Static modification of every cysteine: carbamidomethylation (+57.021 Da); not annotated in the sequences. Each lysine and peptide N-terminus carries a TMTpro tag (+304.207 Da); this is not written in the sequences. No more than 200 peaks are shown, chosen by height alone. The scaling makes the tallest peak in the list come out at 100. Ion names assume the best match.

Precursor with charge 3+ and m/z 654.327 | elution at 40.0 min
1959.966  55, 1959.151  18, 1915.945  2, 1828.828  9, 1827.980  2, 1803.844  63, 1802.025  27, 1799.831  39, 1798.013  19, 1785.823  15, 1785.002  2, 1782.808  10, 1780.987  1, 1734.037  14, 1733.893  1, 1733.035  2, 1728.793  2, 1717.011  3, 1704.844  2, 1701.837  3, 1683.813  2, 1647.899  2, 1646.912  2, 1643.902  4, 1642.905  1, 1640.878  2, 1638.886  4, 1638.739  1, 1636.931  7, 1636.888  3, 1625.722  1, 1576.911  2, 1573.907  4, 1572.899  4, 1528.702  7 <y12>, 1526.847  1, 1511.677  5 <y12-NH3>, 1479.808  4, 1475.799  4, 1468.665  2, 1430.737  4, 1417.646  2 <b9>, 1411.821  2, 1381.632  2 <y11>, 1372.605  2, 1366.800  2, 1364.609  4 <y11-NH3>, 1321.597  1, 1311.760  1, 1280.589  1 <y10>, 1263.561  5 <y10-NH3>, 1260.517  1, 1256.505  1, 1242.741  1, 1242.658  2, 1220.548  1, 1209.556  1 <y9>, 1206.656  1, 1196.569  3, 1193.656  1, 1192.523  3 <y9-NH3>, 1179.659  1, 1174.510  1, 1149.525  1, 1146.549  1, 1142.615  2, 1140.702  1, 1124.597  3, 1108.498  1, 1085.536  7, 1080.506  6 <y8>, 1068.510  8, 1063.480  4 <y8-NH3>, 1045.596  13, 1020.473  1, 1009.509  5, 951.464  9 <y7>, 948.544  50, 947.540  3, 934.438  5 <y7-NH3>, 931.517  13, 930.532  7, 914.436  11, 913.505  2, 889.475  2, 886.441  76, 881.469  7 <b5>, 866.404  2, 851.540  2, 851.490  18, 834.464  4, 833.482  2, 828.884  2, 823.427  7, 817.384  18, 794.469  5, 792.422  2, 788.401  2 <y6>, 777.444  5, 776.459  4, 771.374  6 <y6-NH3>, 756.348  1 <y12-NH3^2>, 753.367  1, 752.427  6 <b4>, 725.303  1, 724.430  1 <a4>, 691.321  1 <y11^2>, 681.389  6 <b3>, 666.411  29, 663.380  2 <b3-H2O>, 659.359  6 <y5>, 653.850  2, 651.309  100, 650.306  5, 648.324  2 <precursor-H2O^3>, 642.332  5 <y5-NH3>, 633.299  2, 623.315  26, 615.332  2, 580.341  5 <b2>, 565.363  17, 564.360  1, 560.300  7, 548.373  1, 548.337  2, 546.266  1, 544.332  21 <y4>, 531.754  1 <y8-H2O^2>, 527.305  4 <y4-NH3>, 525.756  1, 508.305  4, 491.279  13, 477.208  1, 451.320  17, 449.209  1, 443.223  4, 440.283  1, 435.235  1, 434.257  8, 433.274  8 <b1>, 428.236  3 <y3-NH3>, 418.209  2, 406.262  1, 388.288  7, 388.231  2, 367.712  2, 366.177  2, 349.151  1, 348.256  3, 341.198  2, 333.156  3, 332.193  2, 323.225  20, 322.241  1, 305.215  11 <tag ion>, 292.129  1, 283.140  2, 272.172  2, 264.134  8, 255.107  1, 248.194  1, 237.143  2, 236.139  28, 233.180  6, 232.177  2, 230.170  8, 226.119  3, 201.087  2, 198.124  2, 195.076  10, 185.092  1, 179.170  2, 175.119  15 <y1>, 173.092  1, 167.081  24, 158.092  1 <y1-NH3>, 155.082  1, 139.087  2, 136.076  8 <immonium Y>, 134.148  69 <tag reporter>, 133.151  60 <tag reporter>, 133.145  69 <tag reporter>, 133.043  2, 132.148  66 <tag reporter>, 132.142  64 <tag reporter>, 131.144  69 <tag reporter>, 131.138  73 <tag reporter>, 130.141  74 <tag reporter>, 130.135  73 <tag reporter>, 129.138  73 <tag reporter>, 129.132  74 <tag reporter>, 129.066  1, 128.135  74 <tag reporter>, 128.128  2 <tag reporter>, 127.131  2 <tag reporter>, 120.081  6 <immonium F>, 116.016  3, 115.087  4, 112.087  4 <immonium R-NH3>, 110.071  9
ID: QFTAEEYEDVNRR
Conf.: 90%
Alternative assignments: nothing close
Modified residues: only the fixed ones; Formula: C78[13C]7H130N22[15N]2O29; Matched intensity: 49%; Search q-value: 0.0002; From protein: Phospholipid-transporting ATPase (Atp11b, A0A8I6ATU1); Location: 649-661

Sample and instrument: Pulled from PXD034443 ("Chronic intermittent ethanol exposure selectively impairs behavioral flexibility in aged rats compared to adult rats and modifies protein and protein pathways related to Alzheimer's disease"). The specimen is from Rattus norvegicus. Recorded for this sample: material: hippocampus; time: aged (70 weeks old at start); tmt mix: ethanol gavage and water gavage rats; fraction: 12. The proteins underwent trypsin digestion. These spectra were measured on Q Exactive HF.